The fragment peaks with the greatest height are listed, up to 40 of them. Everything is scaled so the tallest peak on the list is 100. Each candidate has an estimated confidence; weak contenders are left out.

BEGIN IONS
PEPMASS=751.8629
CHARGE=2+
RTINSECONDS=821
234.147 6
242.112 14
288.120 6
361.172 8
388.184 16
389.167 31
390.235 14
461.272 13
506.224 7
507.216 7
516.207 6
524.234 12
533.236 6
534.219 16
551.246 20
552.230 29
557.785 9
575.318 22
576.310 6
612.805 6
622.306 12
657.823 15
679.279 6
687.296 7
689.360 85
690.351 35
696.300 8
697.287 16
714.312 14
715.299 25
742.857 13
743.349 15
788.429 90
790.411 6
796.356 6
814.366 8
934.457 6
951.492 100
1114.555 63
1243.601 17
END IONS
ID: TSAQ(deam)YYVNNAGVSK (prob. 99%)
Bonds covered: 10 of 13; Measured neutral mass: 1501.711 Da; Residues whose order the peaks leave open: T1-S2, G11-V12, S13-K14
Fragment ions: 234.147 [y2], 390.235 [y4], 461.272 [y5], 575.318 [y6], 689.360 [y7], 788.429 [y8], 951.492 [y9], 1114.555 [y10], 557.785 [y10^2], 1243.601 [y11], 622.306 [y11^2], 657.823 [y12^2], 389.167 [b4], 552.230 [b5], 715.299 [b6], 814.366 [b7], 934.457 [y9-NH3], 242.112 [b3-H2O], 534.219 [b5-H2O], 697.287 [b6-H2O], 796.356 [b7-H2O], 361.172 [a4], 524.234 [a5], 742.857 [precursor-H2O^2], 743.349 [precursor-NH3^2], 288.120 [int. SAQ(deam)]

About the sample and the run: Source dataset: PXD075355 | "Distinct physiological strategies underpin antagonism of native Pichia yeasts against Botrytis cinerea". The study covers Pichia kudriavzevii and Pichia kluyveri. Recorded for this sample: material: cells from culture; treatment: mono-culture. Digestion: trypsin. The spectra were recorded on timsTOF Pro.